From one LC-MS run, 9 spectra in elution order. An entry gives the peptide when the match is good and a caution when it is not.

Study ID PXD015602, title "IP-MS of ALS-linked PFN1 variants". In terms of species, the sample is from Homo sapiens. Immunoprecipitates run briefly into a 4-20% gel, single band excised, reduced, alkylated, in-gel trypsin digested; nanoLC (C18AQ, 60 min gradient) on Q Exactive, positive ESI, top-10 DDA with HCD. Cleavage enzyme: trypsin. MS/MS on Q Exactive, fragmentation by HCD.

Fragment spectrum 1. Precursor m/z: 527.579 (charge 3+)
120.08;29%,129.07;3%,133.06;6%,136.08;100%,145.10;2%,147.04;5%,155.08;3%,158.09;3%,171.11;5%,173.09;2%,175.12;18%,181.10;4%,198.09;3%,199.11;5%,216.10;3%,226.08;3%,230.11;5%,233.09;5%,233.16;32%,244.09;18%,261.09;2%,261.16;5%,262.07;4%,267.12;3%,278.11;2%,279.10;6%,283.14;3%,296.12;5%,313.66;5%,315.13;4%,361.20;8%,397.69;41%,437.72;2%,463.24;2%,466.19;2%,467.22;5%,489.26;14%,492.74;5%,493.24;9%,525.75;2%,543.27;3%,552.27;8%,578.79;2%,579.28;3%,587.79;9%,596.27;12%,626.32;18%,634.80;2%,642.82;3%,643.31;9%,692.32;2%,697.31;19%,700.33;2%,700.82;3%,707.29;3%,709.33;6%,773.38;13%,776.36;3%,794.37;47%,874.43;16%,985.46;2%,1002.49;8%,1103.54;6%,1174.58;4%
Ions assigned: Imm-Y = 136.08 | Imm-F = 120.08 | y4+ = 626.32 | y1+ = 175.12 | int N(deam)Q = 244.09 | y6+ = 874.43 | y3+ = 489.26 | y5+ = 773.38 | y9++ = 587.79 | y10-NH3++ = 643.31 | y7-NH3++ = 493.24 | y8++ = 552.27 | y7+ = 1002.49 | y2+ = 361.20 | b2+ = 279.10 | y8+ = 1103.54 | y11++ = 709.33 | y7-H2O++ = 492.74 | int TQ = 230.11 | y4++ = 313.66 | y9+ = 1174.58 | int N(deam)QA = 315.13 | b2-NH3+ = 262.07 | b6+ = 707.29 | y9-NH3++ = 579.28 | int AT-H2O = 155.08 | y10-H2O++ = 642.82 | int N(deam)Q-CO = 216.10 | y11-NH3++ = 700.82 | y8-H2O++ = 543.27 | y1-NH3+ = 158.09 | y9-H2O++ = 578.79 | b2-H2O+ = 261.09 | y6++ = 437.72 | int AT = 173.09 | y7-NH3+ = 985.46 | y11-H2O++ = 700.33 | int AT-CO = 145.10
Sequence: YN(deam)QATQTFHQWR
Probability correct: 90%
Competing matches: YNQ(deam)ATQTFHQWR, 5%
Molecular formula: C71H97N21O21; Backbone bonds with an ion: 11 of 11; Protein: Protein enabled homolog (ENAH, Q8N8S7); Location: 70-81

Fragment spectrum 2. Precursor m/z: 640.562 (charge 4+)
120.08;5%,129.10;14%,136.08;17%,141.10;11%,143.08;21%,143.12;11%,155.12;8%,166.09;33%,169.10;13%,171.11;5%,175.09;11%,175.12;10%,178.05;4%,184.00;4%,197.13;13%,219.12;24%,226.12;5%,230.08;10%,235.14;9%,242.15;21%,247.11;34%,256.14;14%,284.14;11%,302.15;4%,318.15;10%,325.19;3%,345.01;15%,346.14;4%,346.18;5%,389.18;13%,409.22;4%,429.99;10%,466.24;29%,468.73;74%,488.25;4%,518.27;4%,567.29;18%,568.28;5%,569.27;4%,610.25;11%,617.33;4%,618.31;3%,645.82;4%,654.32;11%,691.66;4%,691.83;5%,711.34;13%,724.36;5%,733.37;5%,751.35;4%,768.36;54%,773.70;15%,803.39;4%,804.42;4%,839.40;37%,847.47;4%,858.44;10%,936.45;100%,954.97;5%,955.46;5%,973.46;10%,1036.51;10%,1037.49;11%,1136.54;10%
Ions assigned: y10+ = 936.45 | y10++ = 468.73 | y8+ = 768.36 | y9+ = 839.40 | int VM(ox) = 247.11 | y4+ = 466.24 | int VM(ox)-CO = 219.12 | b2+ = 143.08 | b3+ = 242.15 | y5+ = 567.29 | Imm-Y = 136.08 | y7+ = 711.34 | b4+ = 389.18 | int VP = 197.13 | int PA = 169.10 | y6+ = 654.32 | int PA-CO = 141.10 | int AV-CO = 143.12 | int AVM(ox) = 318.15 | y1+ = 175.12 | int AV = 171.11 | int PAG = 226.12 | Imm-F = 120.08 | int VM(ox)V = 346.18 | y18++ = 954.97 | y20+++ = 724.36 | y3+ = 409.22 | y15++ = 804.42 | y11++ = 518.27 | b5+ = 488.25 | b14-H2O++ = 803.39 | int W(ox)V = 302.15 | y8-NH3+ = 751.35 | b4-CH4SO+ = 325.19
Sequence: AAVM(ox)VYDDANKKW(ox)VPAGGSTGFSR
Probability correct: 60%

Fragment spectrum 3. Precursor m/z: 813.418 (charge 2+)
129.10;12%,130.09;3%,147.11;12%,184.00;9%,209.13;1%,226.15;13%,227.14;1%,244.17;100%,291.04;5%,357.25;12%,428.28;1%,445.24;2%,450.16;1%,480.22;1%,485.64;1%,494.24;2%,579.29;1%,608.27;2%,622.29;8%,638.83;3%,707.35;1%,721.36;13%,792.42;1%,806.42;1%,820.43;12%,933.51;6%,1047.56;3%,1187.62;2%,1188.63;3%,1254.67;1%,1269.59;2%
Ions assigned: y2+ = 244.17 | y2-H2O+ = 226.15 | b6+ = 721.36 | b7+ = 820.43 | y1+ = 147.11 | y3+ = 357.25 | y1-H2O+ = 129.10 | b5+ = 622.29 | b8+ = 933.51 | b9+ = 1047.56 | y1-NH3+ = 130.09 | b4+ = 494.24 | b11+ = 1269.59 | y5+ = 579.29 | y4+ = 428.28 | int INC(triox)A = 450.16 | y7+ = 806.42 | y2-NH3+ = 227.14 | int DHQV = 480.22
Sequence: IQDHQVVINC(triox)AIPK
Probability correct: 90%
Molecular formula: C69H116N20O23S; Backbone bonds with an ion: 10 of 13; Protein: Protein enabled homolog (ENAH, Q8N8S7); Location: 53-66

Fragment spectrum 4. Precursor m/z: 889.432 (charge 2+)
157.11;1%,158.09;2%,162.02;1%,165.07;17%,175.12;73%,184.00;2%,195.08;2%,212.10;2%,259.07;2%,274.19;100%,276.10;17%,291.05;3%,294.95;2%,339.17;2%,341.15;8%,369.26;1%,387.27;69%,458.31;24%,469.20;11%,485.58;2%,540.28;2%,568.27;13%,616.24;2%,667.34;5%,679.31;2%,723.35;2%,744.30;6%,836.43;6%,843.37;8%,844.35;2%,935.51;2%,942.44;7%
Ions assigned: y2+ = 274.19 | y1+ = 175.12 | y3+ = 387.27 | y4+ = 458.31 | b2+ = 276.10 | int PDQQV = 568.27 | int QPDQ = 469.20 | int QPD = 341.15 | b7+ = 843.37 | b8+ = 942.44 | y7+ = 836.43 | b6+ = 744.30 | int PDQQVV = 667.34 | b2-CH4SO+ = 212.10 | b5+ = 616.24 | y6+ = 723.35 | y1-NH3+ = 158.09 | b2-NH3+ = 259.07 | y8+ = 935.51 | y1-H2O+ = 157.11
Sequence: M(ox)QPDQQVVINC(triox)AIVR
Probability correct: 85%
Molecular formula: C72H124N22O26S2; Backbone bonds with an ion: 10 of 14; Protein: Vasodilator-stimulated phosphoprotein (VASP, P50552); Location: 54-68

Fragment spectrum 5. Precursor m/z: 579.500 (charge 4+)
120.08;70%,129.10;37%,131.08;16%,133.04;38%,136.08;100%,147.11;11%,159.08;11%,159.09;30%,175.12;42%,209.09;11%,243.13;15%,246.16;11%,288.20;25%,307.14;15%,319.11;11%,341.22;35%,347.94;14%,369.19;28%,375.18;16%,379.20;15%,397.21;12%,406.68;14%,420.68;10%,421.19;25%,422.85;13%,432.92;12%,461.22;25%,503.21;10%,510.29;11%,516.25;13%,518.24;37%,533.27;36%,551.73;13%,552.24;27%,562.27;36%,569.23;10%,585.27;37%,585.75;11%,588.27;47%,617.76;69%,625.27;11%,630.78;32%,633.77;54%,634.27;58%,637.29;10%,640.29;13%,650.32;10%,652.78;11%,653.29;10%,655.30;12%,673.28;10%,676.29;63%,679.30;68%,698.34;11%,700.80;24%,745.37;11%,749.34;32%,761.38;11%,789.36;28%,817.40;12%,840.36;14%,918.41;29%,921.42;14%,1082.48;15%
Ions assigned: b9++ = 617.76 | y10++ M+1 = 634.27 | y10++ = 633.77 | y1+ = 175.12 | Imm-C(cam) = 133.04 | b4+ = 518.24 | Imm-W = 159.09 | y6++ = 375.18 | y10-NH3++ = 625.27 | y2+ = 246.16
Sequence: KM(ox)QNWC(cam)PSWSEDETLC(cam)AR as its M+1 isotope
Probability correct: 40%

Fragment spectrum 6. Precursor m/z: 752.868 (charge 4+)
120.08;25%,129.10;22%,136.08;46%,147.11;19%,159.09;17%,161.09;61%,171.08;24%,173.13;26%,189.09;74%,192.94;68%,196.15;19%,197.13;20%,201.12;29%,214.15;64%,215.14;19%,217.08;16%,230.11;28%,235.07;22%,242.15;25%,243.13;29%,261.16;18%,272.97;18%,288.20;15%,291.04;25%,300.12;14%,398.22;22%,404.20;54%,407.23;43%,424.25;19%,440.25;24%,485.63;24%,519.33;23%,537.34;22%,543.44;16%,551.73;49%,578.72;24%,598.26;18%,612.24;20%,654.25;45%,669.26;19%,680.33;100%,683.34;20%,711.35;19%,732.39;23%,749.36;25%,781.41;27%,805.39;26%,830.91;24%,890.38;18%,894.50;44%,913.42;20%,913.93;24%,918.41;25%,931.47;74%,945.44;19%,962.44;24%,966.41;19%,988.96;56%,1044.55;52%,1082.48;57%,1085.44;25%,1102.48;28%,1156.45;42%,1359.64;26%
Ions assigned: y11++ = 680.33 | a2+ = 214.15 | y17++ = 988.96 | y11+ = 1359.64 | Imm-F = 120.08 | b2+ = 242.15 | y14++ = 830.91 | y3+ = 398.22 | y1-H2O+ = 129.10 | b5-H2O+ = 537.34 | y16++ = 945.44 | b4-H2O+ = 424.25 | y1+ = 147.11 | y2+ = 261.16
Sequence: QIISILESM(ox)SNDTSLPDKC(cam)NSFLHNK as its M+1 isotope
Probability correct: 90%
Molecular formula: C127H207N35O45S2; Backbone bonds with an ion: 8 of 25; Protein: Mitogen-activated protein kinase kinase kinase 20 (MAP3K20, Q9NYL2); Location: 255-280

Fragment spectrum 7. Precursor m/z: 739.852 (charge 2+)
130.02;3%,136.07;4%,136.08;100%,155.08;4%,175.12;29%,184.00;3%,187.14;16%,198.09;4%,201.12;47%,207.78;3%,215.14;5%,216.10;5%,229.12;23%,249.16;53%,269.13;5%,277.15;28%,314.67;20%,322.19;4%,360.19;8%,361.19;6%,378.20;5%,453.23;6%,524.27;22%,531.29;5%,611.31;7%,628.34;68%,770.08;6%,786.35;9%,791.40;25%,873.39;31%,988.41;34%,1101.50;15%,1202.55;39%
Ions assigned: no assignments
Sequence: unassigned

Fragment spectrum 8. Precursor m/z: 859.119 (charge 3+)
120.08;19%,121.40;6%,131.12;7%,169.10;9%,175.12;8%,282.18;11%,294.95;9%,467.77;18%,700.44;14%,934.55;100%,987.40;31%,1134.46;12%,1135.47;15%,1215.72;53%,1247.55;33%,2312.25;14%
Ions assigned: y8+ = 934.55 | y11+ = 1215.72 | b10+ = 1247.55 | b8+ = 987.40 | Imm-F = 120.08 | y8++ = 467.77 | b9+ M+1 = 1135.47 | y6+ = 700.44 | b9+ = 1134.46 | int LPA = 282.18 | b2-NH3+ = 169.10 | y1+ = 175.12
Sequence: KGSQEC(cam)FQFILPALPHAIDLLR plus a sodium ion in place of a proton (+21.982 Da), site not determined
Probability correct: 40%

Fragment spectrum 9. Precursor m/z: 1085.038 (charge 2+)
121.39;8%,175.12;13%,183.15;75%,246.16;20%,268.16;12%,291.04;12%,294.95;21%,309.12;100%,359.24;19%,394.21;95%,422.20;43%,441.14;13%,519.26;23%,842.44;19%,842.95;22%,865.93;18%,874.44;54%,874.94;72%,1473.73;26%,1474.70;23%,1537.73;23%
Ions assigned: b4+ = 309.12 | a5+ = 394.21 | y17++ M+1 = 874.94 | y17++ = 874.44 | b5+ = 422.20 | y15-CH4SO+ = 1473.73 | y15+ = 1537.73 | b6+ = 519.26 | y17-CH4SO++ M+1 = 842.95 | y2+ = 246.16 | y3+ = 359.24 | y17-CH4SO++ = 842.44 | y17-NH3++ = 865.93 | y1+ = 175.12 | int GPL = 268.16
Sequence: GN(-nh3)GPLPLGGSGLM(ox)EEMSALLAR
Probability correct: 25%
Competing matches: GN(-nh3)GPLPLGGSGLMEEM(ox)SALLAR, 15%